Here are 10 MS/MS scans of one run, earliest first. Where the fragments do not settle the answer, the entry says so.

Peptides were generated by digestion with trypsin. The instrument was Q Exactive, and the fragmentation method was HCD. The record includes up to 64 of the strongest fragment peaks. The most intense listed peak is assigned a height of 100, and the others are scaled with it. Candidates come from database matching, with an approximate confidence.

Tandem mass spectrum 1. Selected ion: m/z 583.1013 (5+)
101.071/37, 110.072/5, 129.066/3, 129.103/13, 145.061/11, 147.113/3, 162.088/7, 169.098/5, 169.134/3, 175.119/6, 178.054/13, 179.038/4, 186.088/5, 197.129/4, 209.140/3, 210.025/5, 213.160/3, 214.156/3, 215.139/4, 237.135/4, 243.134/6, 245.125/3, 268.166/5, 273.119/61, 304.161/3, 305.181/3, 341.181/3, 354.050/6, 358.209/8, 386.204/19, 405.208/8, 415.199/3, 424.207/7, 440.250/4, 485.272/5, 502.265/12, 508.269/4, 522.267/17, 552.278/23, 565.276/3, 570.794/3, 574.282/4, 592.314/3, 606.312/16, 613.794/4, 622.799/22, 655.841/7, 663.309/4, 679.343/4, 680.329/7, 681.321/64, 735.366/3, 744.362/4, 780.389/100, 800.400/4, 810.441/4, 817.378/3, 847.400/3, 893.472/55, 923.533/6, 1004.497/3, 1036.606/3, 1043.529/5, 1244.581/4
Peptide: HVIDSHSAPVPAVLEIPSKDHPYDASK as its M+2 isotope, firm
Modifications: none; Bonds covered: 14 of 26
Explained peaks:
* 147.113 = y1+
* 305.181 = y3+
* 680.329 = y6+
* 817.378 = y7+
* 574.282 = y10++
* 1244.581 = y11+
* 622.799 = y11++
* 679.343 = y12++
* 800.400 = y14++
* 237.135 = b2+
* 552.278 = b5+
* 847.400 = b8+
* 424.207 = b8++
* 1043.529 = b10+
* 522.267 = b10++
* 570.794 = b11++
* 606.312 = b12++
* 655.841 = b13++
* 129.103 = y1-H2O+
* 663.309 = y6-NH3+
* 565.276 = y10-H2O++
* 613.794 = y11-H2O++
* 415.199 = b8-H2O++
* 209.140 = a2+
* 268.166 = APV internal
* 110.072 = Imm-H

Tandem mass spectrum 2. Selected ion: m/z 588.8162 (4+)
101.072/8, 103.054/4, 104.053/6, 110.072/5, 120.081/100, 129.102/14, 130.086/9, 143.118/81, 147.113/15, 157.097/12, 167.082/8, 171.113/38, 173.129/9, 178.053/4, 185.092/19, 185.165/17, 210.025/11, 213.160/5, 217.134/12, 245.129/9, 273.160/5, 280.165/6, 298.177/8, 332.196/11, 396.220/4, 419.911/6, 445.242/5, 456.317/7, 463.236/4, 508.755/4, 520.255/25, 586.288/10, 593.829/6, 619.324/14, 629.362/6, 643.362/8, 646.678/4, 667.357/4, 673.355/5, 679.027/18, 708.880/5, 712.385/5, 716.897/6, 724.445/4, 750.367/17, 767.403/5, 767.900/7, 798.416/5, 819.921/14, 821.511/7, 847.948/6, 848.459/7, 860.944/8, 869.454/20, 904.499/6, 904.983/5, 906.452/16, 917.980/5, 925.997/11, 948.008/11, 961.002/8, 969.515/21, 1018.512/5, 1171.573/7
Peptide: AVFPSIVGRPR[+0.9840]HQGVMVGMGQK, fair / AVFPSIVGR[+0.9840]PRHQGVMVGMGQK, speculative
The fragments leave the site open.
Explained peaks for the leading candidate:
* 147.113 = y1+
* 332.196 = y3+
* 463.236 = y4+
* 520.255 = y5+
* 619.324 = y6+
* 750.367 = y7+
* 906.452 = y9+
* 1171.573 = y11+
* 586.288 = y11++
* 819.921 = y15++
* 869.454 = y16++
* 925.997 = y17++
* 969.515 = y18++
* 646.678 = y18+++
* 679.027 = y19+++
* 171.113 = b2+
* 129.102 = y1-H2O+
* 130.086 = y1-NH3+
* 860.944 = y16-NH3++
* 961.002 = y18-NH3++
* 143.118 = a2+
* 157.097 = VG internal
* 167.082 = PS-H2O internal
* 185.092 = PS internal
* 185.165 = IV-CO internal
* 213.160 = IV internal
* 217.134 = FP-CO internal
* 245.129 = FP internal
* 280.165 = PSI-H2O internal
* 298.177 = PSI internal
* 445.242 = FPSI internal
* 101.072 = Imm-Q
* 104.053 = Imm-M
* 110.072 = Imm-H
* 120.081 = Imm-F

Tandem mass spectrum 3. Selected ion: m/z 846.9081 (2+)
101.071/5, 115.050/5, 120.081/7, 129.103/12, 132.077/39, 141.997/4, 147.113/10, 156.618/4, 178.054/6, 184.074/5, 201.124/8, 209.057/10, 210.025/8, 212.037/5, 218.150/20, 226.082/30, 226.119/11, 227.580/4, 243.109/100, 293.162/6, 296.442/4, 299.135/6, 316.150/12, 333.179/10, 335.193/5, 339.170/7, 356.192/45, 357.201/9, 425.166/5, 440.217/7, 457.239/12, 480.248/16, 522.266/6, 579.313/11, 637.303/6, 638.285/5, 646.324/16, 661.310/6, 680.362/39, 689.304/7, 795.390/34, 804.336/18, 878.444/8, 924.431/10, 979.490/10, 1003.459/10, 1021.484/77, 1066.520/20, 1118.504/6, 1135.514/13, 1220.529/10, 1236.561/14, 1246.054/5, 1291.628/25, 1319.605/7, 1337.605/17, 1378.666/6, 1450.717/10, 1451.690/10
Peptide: NQLTTNPEN[+0.9840]TVFDAK, firm
Modifications: deamidation on N9; Precursor error: +0.8 ppm; Bonds covered: 13 of 14
Explained peaks:
* 147.113 = y1+
* 218.150 = y2+
* 333.179 = y3+
* 480.248 = y4+
* 579.313 = y5+
* 680.362 = y6+
* 795.390 = y7+
* 924.431 = y8+
* 1021.484 = y9+
* 1135.514 = y10+
* 1236.561 = y11+
* 1450.717 = y13+
* 243.109 = b2+
* 356.192 = b3+
* 457.239 = b4+
* 129.103 = y1-H2O+
* 201.124 = y2-NH3+
* 316.150 = y3-NH3+
* 1118.504 = y10-NH3+
* 1319.605 = y12-H2O+
* 226.082 = b2-NH3+
* 339.170 = b3-NH3+
* 440.217 = b4-NH3+
* 101.071 = Imm-Q
* 120.081 = Imm-F

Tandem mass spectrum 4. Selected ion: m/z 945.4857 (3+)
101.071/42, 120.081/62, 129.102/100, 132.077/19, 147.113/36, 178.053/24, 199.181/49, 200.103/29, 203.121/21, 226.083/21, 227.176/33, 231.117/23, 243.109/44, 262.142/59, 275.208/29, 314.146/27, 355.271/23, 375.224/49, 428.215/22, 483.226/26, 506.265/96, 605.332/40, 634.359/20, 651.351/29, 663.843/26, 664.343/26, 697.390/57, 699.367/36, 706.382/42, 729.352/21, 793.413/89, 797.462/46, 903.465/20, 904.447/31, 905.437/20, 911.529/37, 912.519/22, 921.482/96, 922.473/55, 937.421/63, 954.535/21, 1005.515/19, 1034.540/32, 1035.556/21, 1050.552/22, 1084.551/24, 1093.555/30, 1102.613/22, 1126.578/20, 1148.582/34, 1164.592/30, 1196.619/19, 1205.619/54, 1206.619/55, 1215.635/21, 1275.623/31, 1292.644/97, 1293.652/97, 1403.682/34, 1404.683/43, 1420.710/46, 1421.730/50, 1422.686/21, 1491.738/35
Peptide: KILEN[+0.9840]AQRFNQAQSGNIQSTVMLDK, tentative / KILENAQ[+0.9840]RFNQAQSGNIQSTVMLDK, speculative / KILENAQRFN[+0.9840]QAQSGNIQSTVMLDK, speculative
Protein: Signal transducer and activator of transcription 1-alpha/beta (STAT1, P42224); Organism: Homo sapiens
Explained peaks for the leading candidate:
* 147.113 = y1+
* 262.142 = y2+
* 375.224 = y3+
* 506.265 = y4+
* 605.332 = y5+
* 706.382 = y6+
* 793.413 = y7+
* 921.482 = y8+
* 1034.540 = y9+
* 1148.582 = y10+
* 1205.619 = y11+
* 1292.644 = y12+
* 1420.710 = y13+
* 1491.738 = y14+
* 355.271 = b3+
* 954.535 = b8+
* 1215.635 = b10+
* 129.102 = y1-H2O+
* 903.465 = y8-H2O+
* 904.447 = y8-NH3+
* 1275.623 = y12-NH3+
* 1403.682 = y13-NH3+
* 663.843 = b11-NH3++
* 699.367 = b12-NH3++
* 199.181 = IL-CO internal
* 200.103 = AQ internal
* 203.121 = VM-CO internal
* 227.176 = IL internal
* 231.117 = VM internal
* 243.109 = NQ internal
* 314.146 = NQA internal
* 101.071 = Imm-Q
* 120.081 = Imm-F
* 664.343 = b11-NH3++ iso1
* 1206.619 = y11+ iso1
* 1293.652 = y12+ iso1
* 1404.683 = y13-NH3+ iso1

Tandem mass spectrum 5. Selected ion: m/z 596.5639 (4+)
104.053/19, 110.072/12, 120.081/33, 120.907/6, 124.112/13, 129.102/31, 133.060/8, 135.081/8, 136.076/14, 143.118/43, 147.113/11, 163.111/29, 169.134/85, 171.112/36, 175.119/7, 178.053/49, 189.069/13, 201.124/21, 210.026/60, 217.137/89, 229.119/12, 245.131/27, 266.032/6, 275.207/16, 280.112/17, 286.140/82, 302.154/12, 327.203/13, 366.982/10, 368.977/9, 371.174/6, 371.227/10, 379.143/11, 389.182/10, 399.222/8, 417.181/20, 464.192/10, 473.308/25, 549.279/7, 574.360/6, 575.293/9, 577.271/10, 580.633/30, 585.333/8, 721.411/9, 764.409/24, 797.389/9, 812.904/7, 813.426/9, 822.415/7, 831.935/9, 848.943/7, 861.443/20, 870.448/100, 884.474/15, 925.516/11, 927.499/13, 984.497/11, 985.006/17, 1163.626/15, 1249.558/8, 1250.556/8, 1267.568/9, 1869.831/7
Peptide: IMGLDLPDGGHLTHGFFTPTKK as its M+1 isotope, firm
Modifications: none; Bonds covered: 11 of 21
Explained peaks:
* 147.113 = y1+
* 275.207 = y2+
* 473.308 = y4+
* 574.360 = y5+
* 925.516 = y8+
* 1163.626 = y10+
* 764.409 = y14++
* 870.448 = y16++
* 580.633 = y16+++
* 984.497 = y18++
* 245.131 = b2+
* 302.154 = b3+
* 129.102 = y1-H2O+
* 861.443 = y16-H2O++
* 217.137 = a2+
* 286.140 = GLD internal
* 327.203 = PTK internal
* 399.222 = GLDL internal
* 417.181 = MGLD internal
* 464.192 = PDGGH internal
* 577.271 = PDGGHL internal
* 104.053 = Imm-M
* 110.072 = Imm-H
* 120.081 = Imm-F
* 985.006 = y18++ iso1

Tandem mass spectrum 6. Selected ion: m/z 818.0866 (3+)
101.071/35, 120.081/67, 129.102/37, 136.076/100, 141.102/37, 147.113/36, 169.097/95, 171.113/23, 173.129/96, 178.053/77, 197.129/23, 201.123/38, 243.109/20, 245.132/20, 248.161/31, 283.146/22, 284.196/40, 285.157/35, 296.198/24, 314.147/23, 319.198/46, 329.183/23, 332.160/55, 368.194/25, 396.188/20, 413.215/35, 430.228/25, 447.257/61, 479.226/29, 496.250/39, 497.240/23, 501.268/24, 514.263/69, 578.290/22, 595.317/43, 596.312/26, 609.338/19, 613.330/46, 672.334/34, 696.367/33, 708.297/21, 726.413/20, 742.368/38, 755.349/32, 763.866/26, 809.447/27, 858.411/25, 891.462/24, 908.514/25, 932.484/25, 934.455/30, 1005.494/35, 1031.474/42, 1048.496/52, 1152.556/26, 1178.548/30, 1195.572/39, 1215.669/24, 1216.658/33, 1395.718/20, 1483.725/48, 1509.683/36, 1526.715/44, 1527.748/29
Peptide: TVQNAVITVPAYFNDSQR[+0.9840]QATK, good
Modifications: citrullination on R18; Precursor error: -0.6 ppm; Bonds covered: 13 of 21
Explained peaks:
* 147.113 = y1+
* 248.161 = y2+
* 319.198 = y3+
* 447.257 = y4+
* 934.455 = y8+
* 1048.496 = y9+
* 1195.572 = y10+
* 1526.715 = y13+
* 763.866 = y13++
* 201.123 = b2+
* 329.183 = b3+
* 514.263 = b5+
* 613.330 = b6+
* 726.413 = b7+
* 129.102 = y1-H2O+
* 430.228 = y4-NH3+
* 1031.474 = y9-NH3+
* 1178.548 = y10-NH3+
* 755.349 = y13-NH3++
* 496.250 = b5-H2O+
* 497.240 = b5-NH3+
* 595.317 = b6-H2O+
* 809.447 = b8-H2O+
* 908.514 = b9-H2O+
* 173.129 = a2+
* 141.102 = PA-CO internal
* 169.097 = PA internal
* 171.113 = AV internal
* 197.129 = VP internal
* 243.109 = QN internal
* 284.196 = AVI internal
* 285.157 = NAV internal
* 314.147 = QNA internal
* 332.160 = PAY internal
* 413.215 = VQNA internal
* 479.226 = PAYF internal
* 708.297 = PAYFND internal
* 101.071 = Imm-Q
* 120.081 = Imm-F
* 136.076 = Imm-Y

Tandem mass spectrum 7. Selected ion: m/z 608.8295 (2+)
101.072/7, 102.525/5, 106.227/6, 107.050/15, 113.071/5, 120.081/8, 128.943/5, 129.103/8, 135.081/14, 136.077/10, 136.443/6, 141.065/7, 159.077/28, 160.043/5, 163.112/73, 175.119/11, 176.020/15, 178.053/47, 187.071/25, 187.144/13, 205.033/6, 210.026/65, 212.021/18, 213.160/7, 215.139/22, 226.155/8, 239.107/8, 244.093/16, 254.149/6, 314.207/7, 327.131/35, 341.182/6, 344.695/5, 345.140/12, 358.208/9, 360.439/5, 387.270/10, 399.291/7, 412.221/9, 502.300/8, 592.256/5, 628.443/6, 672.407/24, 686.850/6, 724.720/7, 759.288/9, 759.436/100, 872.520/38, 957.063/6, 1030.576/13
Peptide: DAGTISGLN[+0.9840]VLR, firm
Modifications: deamidation on N9; Precursor error: -1.2 ppm; Bonds covered: 8 of 11
Explained peaks:
* 175.119 = y1+
* 387.270 = y3+
* 502.300 = y4+
* 672.407 = y6+
* 759.436 = y7+
* 872.520 = y8+
* 187.071 = b2+
* 244.093 = b3+
* 345.140 = b4+
* 327.131 = b4-H2O+
* 159.077 = a2+
* 187.144 = TI-CO internal
* 213.160 = VL internal
* 215.139 = TI internal

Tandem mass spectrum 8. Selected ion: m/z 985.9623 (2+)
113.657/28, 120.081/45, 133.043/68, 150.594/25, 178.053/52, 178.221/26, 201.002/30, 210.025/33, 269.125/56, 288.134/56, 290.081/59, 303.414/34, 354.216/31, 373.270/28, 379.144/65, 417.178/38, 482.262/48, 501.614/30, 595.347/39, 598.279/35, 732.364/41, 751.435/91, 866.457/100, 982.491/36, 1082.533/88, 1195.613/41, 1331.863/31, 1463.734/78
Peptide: AFC[+57.0215]EPGNITDN[+0.9840]GVLSFTK, good
Modifications: carbamidomethylation on C3 and deamidation on N11; Precursor error: +0.5 ppm; Bonds covered: 8 of 17
Explained peaks:
* 482.262 = y4+
* 595.347 = y5+
* 751.435 = y7+
* 866.457 = y8+
* 1082.533 = y10+
* 1195.613 = y11+
* 1463.734 = y14+
* 732.364 = y14++
* 379.144 = b3+
* 269.125 = PGN internal
* 290.081 = C[+57.0215]E internal
* 598.279 = PGNITD internal
* 120.081 = Imm-F
* 133.043 = Imm-C(cam)

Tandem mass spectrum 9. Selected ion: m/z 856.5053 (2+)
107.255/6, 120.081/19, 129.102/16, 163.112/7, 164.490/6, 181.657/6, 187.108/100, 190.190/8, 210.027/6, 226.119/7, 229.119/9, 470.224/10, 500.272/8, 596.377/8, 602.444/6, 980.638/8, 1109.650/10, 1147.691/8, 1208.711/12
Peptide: VETGILKPGTIVVFAPA, good
Modifications: none; Precursor error: +2.4 ppm; Bonds covered: 5 of 16; Peptide ends: one end was not made by the enzyme
Explained peaks:
* 187.108 = y2+
* 229.119 = b2+
* 500.272 = b5+
* 1109.650 = b11+
* 1208.711 = b12+
* 120.081 = Imm-F

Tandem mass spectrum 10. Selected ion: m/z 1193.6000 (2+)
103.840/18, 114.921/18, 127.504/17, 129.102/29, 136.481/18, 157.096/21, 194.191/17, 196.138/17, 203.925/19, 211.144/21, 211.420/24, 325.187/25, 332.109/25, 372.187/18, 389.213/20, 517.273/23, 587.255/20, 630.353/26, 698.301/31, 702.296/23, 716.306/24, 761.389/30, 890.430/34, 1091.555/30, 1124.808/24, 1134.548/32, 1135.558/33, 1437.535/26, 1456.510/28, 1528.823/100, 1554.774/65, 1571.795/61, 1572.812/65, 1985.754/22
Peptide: GVVDSEDLPLN[+0.9840]ISREMLQQNK, good
Modifications: deamidation on N11; Precursor error: +0.4 ppm; Bonds covered: 9 of 20
Explained peaks:
* 389.213 = y3+
* 517.273 = y4+
* 630.353 = y5+
* 761.389 = y6+
* 890.430 = y7+
* 1571.795 = y13+
* 157.096 = b2+
* 587.255 = b6+
* 702.296 = b7+
* 372.187 = y3-NH3+
* 1554.774 = y13-NH3+
* 129.102 = a2+
* 332.109 = DSE internal
* 1572.812 = y13+ iso1